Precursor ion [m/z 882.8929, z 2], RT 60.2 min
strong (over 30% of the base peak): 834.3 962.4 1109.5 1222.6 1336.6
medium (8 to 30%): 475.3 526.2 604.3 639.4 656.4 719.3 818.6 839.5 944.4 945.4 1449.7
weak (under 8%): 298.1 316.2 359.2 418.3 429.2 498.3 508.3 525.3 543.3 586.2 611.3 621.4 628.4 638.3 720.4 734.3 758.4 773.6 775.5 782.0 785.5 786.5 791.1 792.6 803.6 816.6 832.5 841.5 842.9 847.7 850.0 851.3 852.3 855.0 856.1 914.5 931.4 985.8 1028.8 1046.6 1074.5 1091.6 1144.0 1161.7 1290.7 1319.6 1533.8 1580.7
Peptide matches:
1) SPMLNLFQDDEGGEGR, 99%
Modified residues: none | Monoisotopic mass: 1763.7785 Da | Precursor error: -4.1 ppm | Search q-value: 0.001 | Measured neutral mass: 1763.771 Da | Order not shown by the fragments: G13-E14, G15-R16
Peak annotations:
298.1: b3-H2O
316.2: b3
418.3: y4
429.2: b4
475.3: y5
525.3: b5-H2O
526.2: b5-NH3
543.3: b5
586.2: y6-H2O
604.3: y6
628.4: a6
638.3: b6-H2O
639.4: b6-NH3
656.4: b6
719.3: y7
720.4: y7 isotope
775.5: a7
785.5: b7-H2O
786.5: b7-NH3
791.1: y14²⁺
803.6: b7
834.3: y8
839.5: y15²⁺
914.5: b8-NH3
931.4: b8
944.4: y9-H2O
945.4: y9-NH3
962.4: y9
1046.6: b9
1091.6: y10-H2O
1109.5: y10
1161.7: b10
1222.6: y11
1290.7: b11
1336.6: y12
1449.7: y13
1533.8: b14
1580.7: y14

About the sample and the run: The study's record names Mus musculus and Rattus norvegicus. Recorded for this sample: material: brain membrane fraction; genotype: HA-NLGN1 knock-in; treatment: affinity purification with anti-HA-NLGN1; method: Orbitrap Elite, CID top10. The proteins had been digested by trypsin. Dissociation method: CID. Fragments were measured at unit resolution, so match them within 0.5 m/z.